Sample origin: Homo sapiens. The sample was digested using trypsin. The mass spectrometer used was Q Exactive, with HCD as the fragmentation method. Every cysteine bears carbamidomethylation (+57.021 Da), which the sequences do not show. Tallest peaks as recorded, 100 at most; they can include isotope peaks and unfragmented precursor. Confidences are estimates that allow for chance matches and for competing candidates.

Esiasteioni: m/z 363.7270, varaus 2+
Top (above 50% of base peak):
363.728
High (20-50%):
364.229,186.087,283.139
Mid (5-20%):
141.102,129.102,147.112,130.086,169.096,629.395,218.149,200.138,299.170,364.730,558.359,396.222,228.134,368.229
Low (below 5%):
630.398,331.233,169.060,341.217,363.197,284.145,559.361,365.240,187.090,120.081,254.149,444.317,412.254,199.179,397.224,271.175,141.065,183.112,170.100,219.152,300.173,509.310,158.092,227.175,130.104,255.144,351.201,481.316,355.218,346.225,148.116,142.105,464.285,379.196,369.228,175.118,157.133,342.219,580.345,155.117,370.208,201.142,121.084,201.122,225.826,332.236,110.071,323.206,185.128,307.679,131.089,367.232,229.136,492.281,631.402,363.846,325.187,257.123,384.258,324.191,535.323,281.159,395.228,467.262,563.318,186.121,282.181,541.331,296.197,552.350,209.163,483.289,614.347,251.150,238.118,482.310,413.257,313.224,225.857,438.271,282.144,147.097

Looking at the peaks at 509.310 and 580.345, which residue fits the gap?
The gap equals 71.035 and corresponds to alanine (A), which has a residue mass of 71.037.

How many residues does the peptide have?
Length: 7 residues.

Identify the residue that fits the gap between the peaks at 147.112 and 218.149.
Delta = 71.037; match: alanine (A) (residue mass 71.037).

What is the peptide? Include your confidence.
PANLLAK 99%

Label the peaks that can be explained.
y1-H2O: 129.102
y1-NH3: 130.086
y1-H2O iso1: 130.104
y1-NH3 iso1: 131.089
a2: 141.102
a2 iso1: 142.105
y1: 147.112
y1 iso1: 148.116
int(LA-CO): 157.133
int(AN-CO): 158.092
b2: 169.096
b2 iso1: 170.100
int(LA): 185.128
int(AN): 186.087
int(AN) iso1: 187.090
int(LL-CO): 199.179
y2-H2O: 200.138
y2-NH3: 201.122
y2-H2O iso1: 201.142
y2: 218.149
y2 iso1: 219.152
int(LL): 227.175
int(NL): 228.134
int(NL) iso1: 229.136
a3: 255.144
b3: 283.139
b3 iso1: 284.145
int(ANL): 299.170
int(ANL) iso1: 300.173
y3-H2O: 313.224
y3: 331.233
y3 iso1: 332.236
int(NLL): 341.217
int(NLL) iso1: 342.219
precursor-NH3²⁺: 355.218
precursor²⁺: 363.728
precursor²⁺ iso1: 364.229
precursor²⁺ iso2: 364.730
a4: 368.229
b4-NH3: 379.196
b4: 396.222
b4 iso1: 397.224
int(ANLL): 412.254
int(ANLL) iso1: 413.257
y4: 444.317
b5-NH3: 492.281
b5: 509.310
y5-NH3: 541.331
a6: 552.350
y5: 558.359
y5 iso1: 559.361
b6-NH3: 563.318
b6: 580.345
y6: 629.395
y6 iso1: 630.398
y6 iso2: 631.402

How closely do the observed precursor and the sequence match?
-5.7 ppm, based on a calculated m/z of 363.7291.

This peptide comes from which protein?
RuvB-like 1 (RUVBL1, Q9Y265), residues 412 to 418 (not unique: other genes encoding it, 1).